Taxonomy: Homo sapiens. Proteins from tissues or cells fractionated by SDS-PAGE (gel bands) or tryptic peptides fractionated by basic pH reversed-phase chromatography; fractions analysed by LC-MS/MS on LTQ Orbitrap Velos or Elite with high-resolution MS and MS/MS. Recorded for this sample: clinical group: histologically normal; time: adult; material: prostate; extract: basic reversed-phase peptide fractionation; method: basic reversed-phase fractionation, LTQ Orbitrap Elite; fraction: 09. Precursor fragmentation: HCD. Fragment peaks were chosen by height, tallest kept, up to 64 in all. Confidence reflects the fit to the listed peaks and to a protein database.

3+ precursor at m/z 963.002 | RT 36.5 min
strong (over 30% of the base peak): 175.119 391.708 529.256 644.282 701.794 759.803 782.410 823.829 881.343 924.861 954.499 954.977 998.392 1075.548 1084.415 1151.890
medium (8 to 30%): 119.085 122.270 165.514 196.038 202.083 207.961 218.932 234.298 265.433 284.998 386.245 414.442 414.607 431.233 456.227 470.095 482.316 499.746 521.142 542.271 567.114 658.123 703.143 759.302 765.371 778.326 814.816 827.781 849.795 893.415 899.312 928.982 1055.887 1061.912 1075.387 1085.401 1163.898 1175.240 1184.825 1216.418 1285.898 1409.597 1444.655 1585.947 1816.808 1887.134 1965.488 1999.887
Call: [+43.0058]-N[+0.9840]GDNDC[+57.0215]GDFSDEDDC[+57.0215]ESEPRPPC[+57.0215]R (confidence 0.85)
PTMs: carbamylation on the N-terminus, deamidation on N1, carbamidomethylation on C6, carbamidomethylation on C15 and carbamidomethylation on C23
Theoretical neutral mass: 2886.0035 Da
Bonds covered: 13 of 23
Organism: Homo sapiens
Order taken from the database: N1-C6, G7-D8, C15-E16, P19-R20, P21-C23
Fragment matches:
175.119,y(1)
391.708,y(6) 2+
456.227,y(7) 2+
499.746,y(8) 2+
529.256,y(4)
644.282,y(10) 2+
701.794,y(11) 2+
759.302,y(12) 2+
759.803,y(12) 2+ 13C
782.410,y(6)
814.816,y(13)-H2O 2+
823.829,y(13) 2+
881.343,y(14) 2+
924.861,y(15) 2+
998.392,y(16) 2+
1084.415,y(18) 2+